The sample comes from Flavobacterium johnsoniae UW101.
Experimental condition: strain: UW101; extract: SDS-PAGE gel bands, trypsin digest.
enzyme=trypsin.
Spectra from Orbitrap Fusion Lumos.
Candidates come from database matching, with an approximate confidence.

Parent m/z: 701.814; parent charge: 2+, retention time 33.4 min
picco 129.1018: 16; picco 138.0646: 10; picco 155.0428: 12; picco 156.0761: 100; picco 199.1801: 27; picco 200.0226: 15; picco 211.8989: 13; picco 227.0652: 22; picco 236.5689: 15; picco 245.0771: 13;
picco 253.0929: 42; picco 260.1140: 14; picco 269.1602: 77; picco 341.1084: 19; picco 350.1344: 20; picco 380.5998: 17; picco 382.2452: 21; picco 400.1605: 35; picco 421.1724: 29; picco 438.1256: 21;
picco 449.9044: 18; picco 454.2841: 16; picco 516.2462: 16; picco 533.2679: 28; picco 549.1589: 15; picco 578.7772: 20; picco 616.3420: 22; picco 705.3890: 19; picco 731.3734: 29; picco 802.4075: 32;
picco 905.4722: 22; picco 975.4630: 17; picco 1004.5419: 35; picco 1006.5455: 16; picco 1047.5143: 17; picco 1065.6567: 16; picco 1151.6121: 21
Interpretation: EDNNQADYAIIH - 99%
Specificity: one end was not made by the enzyme | Order taken from the database: E1-D2, N3-Q5, Y8-A9
Annotated peaks: 156.0761 -> y1, 269.1602 -> y2, 802.4075 -> y7, 421.1724 -> int(ADYA), 731.3734 -> y6, 616.3420 -> y5, 227.0652 -> b2-H2O, 382.2452 -> y3, 350.1344 -> int(ADY), 341.1084 -> b3-H2O, 245.0771 -> b2, 138.0646 -> y1-H2O